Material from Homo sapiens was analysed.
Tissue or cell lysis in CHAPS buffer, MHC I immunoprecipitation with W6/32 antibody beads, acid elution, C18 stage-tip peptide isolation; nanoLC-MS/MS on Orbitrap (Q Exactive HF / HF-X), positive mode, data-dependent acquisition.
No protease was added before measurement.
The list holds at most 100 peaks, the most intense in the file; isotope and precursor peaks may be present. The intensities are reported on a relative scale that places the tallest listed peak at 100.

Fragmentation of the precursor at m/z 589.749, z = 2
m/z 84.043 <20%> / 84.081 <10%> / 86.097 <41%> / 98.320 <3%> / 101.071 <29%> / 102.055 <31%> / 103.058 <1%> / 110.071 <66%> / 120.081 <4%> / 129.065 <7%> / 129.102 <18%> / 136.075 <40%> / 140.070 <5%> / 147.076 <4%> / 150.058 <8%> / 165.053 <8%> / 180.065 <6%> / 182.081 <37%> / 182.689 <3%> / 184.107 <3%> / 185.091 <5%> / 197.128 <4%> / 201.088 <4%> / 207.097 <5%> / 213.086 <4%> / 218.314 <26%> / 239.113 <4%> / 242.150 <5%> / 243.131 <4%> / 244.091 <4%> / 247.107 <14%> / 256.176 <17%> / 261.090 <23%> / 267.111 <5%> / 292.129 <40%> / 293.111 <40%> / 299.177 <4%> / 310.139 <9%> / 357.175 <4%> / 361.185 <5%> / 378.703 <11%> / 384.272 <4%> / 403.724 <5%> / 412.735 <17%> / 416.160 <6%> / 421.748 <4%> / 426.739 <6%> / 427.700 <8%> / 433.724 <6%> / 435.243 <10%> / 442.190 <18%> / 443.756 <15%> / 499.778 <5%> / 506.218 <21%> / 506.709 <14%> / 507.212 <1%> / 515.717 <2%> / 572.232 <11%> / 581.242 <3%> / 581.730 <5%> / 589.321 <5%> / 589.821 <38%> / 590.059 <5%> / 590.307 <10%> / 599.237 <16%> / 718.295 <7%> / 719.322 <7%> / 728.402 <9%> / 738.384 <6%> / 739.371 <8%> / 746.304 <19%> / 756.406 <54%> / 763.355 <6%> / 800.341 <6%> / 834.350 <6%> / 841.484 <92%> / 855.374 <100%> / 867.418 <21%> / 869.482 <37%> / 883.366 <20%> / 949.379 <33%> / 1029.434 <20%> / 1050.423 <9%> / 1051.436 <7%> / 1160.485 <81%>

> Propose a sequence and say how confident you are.
QTDDRFHEM (firm)

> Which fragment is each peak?
immonium E-H2O (84.043); a(1) (101.071); immonium E (102.055); immonium E iso1 (103.058); immonium H (110.071); immonium F (120.081); y(1) (150.058); b(2)-NH3 (213.086); y(2)-H2O (261.090); y(3) (416.160); b(7)-NH3²⁺ (442.190); b(8)-H2O²⁺ (506.218); b(8)-NH3²⁺ (506.709); b(8)-NH3²⁺ iso1 (507.212); b(5)-NH3 (599.237); y(5) (719.322); b(6)-NH3 (746.304); y(6) (834.350); b(7)-NH3 (883.366); y(7) (949.379); b(8) (1029.434); y(8) (1050.423); y(8) iso1 (1051.436)

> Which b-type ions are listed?
b8.

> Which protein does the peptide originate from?
E3 ubiquitin-protein ligase TRAF7 (TRAF7, Q6Q0C0), residues 293 to 301.